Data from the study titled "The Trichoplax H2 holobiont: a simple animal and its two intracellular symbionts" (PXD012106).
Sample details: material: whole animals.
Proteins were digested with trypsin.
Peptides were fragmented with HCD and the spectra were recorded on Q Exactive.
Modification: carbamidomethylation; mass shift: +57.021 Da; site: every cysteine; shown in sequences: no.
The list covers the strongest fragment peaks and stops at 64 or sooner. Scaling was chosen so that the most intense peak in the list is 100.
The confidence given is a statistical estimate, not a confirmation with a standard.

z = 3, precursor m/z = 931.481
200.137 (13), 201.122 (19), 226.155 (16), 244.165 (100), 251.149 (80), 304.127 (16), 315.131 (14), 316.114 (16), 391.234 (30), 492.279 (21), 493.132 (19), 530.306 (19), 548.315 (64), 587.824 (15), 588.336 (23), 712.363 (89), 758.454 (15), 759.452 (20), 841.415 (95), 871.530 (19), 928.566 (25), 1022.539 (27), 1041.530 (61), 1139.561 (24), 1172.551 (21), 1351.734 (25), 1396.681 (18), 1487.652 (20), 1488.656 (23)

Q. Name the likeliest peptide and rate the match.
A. LHPTVPILGYTLGEEMTVEGYTFPK
Probability correct: 0.99

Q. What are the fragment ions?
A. {"int TV": 201.12, "y2-H2O": 226.16, "y2": 244.17, "b2": 251.15, "int GEE": 316.11, "y3": 391.23, "y4": 492.28, "b5-H2O": 530.31, "b5": 548.32, "b11-H2O²⁺": 587.82, "y6": 712.36, "b7": 758.45, "y7": 841.42, "b8": 871.53, "b9": 928.57, "y9": 1041.53, "y10": 1172.55, "y13": 1487.65, "y13 13C": 1488.66}

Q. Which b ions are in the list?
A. b2, b5, b7, b8 and b9.

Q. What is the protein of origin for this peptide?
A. Cytochrome P450 (TRIADDRAFT_34712, B3SEV3, Trichoplax adhaerens), residues 343 to 367; it is shared, with other genes numbering 1.